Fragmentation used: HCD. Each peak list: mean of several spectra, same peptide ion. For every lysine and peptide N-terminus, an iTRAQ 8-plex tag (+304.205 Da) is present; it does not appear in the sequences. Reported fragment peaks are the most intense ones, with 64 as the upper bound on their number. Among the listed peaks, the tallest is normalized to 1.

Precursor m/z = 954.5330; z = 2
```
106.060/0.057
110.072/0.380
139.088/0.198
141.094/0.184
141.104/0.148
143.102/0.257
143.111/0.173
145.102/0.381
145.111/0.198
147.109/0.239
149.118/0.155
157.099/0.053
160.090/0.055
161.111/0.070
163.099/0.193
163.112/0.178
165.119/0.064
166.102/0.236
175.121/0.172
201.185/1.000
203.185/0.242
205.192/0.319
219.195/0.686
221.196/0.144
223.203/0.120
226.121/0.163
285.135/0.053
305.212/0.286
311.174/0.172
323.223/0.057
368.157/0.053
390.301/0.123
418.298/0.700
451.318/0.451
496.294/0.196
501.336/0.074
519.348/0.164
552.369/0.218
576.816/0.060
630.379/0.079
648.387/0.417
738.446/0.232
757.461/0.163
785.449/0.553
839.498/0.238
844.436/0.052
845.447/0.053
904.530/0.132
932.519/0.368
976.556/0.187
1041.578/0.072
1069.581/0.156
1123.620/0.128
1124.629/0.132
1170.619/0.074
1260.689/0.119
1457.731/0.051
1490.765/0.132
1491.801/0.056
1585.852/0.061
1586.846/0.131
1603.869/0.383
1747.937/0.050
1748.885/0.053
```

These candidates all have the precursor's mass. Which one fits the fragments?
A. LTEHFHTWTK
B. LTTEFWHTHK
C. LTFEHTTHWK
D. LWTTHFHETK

A: LTEHFHTWTK. Per candidate, the matched b and y ions number 16 for A, 5 for B, 7 for C and 5 for D.

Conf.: 99%
Identified fragments:
ion	m/z
immonium H	110.072
cleaved tag	305.212
int. TEH	368.157
a1	390.301
b1	418.298
y1	451.318
b2-H2O	501.336
b2	519.348
y2	552.369
b7-H2O 2+	576.816
b3-H2O	630.379
b3	648.387
y3	738.446
a4	757.461
b4	785.449
y4	839.498
a5	904.530
b5	932.519
y5	976.556
a6	1041.578
b6	1069.581
y6	1123.620
y6 13C	1124.629
b7	1170.619
y7	1260.689
b9	1457.731
y9	1490.765